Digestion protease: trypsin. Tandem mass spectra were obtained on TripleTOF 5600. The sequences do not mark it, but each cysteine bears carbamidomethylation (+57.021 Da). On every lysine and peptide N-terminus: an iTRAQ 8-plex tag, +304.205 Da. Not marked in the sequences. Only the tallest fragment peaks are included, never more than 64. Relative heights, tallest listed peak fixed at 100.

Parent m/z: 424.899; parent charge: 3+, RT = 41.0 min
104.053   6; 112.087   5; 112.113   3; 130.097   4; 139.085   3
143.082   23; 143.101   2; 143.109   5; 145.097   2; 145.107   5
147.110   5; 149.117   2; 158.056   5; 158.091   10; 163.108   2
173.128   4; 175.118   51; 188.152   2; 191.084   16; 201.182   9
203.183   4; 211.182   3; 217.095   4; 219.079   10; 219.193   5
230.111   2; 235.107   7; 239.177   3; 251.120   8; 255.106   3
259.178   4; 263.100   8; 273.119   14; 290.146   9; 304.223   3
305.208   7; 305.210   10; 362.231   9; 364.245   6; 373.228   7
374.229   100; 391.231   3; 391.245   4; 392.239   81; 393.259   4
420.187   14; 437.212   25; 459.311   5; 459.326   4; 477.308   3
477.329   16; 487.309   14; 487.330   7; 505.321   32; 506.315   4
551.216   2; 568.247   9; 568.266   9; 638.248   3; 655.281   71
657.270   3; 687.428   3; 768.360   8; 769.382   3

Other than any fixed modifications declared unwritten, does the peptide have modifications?
No, none.

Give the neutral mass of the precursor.
From (m/z − 1.00728) × 3 we get 1271.675 Da.

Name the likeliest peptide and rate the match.
SIISMFDR, 0.99

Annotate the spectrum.
104.053 is Imm-M, 112.087 is Imm-R-NH3, 158.091 is y1-NH3, 175.118 is y1, 191.084 is int SM-CO, 219.079 is int SM, 235.107 is int FD-CO, 263.100 is int FD, 273.119 is y2-NH3, 290.146 is y2, 305.208 is cleaved tag, 364.245 is a1, 392.239 is b1, 420.187 is y3-NH3, 437.212 is y3, 477.329 is a2, 487.309 is b2-H2O, 505.321 is b2, 551.216 is y4-NH3, 568.247 is y4, 638.248 is y5-NH3, 655.281 is y5, 687.428 is b4-H2O, 768.360 is y6

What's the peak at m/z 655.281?
The signal at m/z 655.281 is annotated y5: the last 5 residues (SMFDR), charge 1+.